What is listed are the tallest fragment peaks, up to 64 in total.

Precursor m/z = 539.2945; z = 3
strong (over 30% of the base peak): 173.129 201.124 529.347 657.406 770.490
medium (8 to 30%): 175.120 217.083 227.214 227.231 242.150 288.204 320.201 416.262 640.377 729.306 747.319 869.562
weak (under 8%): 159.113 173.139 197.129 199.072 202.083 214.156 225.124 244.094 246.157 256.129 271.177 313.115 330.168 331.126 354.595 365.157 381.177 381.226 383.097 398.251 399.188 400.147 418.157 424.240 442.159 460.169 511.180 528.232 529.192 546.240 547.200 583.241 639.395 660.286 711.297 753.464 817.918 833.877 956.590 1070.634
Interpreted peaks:
173.129,a2
175.120,y1
199.072,internal-ES-H2O
201.124,b2
202.083,internal-NS
214.156,internal-LQ-CO
217.083,internal-ES
242.150,internal-LQ
244.094,internal-EN
271.177,y2-NH3
288.204,y2
313.115,internal-SEN-H2O
330.168,b3
331.126,internal-SEN
398.251,y3-H2O
399.188,b4-H2O
416.262,y3
418.157,internal-SENS
460.169,internal-ESEN
528.232,b5-H2O
529.347,y4
546.240,b5
640.377,y5-NH3
657.406,y5
660.286,b6
729.306,b7-H2O
747.319,b7
753.464,y6-NH3
770.490,y6
869.562,y7
956.590,y8
1070.634,y9
Likeliest peptide: SLESENSVLQIQIR (0.99)
Modifications: none
Calculated monoisotopic mass: 1614.8577 Da
Bond coverage: 11 of 13
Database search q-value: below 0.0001
Residues whose order the peaks leave open: S1-L2, S4-E5

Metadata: Species: Danio rerio. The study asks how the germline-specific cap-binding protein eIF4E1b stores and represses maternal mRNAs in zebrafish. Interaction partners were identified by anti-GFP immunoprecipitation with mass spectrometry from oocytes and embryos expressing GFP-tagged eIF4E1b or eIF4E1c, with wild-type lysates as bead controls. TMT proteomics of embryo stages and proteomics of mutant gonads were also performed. Protease: trypsin. Method used for fragmentation: HCD.